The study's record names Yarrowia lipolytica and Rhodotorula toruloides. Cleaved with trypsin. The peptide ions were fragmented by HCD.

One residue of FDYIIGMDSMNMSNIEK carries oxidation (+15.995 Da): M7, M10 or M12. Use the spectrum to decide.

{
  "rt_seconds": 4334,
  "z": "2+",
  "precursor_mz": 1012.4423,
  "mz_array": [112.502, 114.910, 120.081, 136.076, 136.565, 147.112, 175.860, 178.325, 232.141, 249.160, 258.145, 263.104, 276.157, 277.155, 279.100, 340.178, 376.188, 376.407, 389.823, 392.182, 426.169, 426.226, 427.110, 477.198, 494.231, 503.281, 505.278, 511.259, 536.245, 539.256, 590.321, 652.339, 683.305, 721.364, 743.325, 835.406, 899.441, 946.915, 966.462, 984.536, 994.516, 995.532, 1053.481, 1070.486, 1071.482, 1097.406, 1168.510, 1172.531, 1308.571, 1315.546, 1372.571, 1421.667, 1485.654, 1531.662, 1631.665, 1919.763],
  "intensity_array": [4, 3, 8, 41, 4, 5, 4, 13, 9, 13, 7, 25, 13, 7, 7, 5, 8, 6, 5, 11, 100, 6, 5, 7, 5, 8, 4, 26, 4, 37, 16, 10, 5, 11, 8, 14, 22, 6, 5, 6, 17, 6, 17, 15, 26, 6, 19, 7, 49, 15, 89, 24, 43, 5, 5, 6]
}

y9 at 1053.481 and y10 at 1168.510 will fit M7 but will not fit M10. Judged by y7 at 835.406, y9 at 1053.481 and y10 at 1168.510, the fit is to M7 and not to M12. Localized to M7: FDYIIGM[Oxidation]DSMNMSNIEK.

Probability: 99%
Matched peaks:
imm. F 120.081
imm. Y 136.076
y1 147.112
int. YI-CO 249.160
y2-H2O 258.145
b2 263.104
y2 276.157
int. YI 277.155
int. DY 279.100
b3 426.169
y4 503.281
a4 511.259
b4 539.256
y5 590.321
b5 652.339
y6 721.364
y13++ 743.325
y7 835.406
y9 1053.481
y10 1168.510
y12-CH4SO 1308.571
y11 1315.546
y12 1372.571
y13 1485.654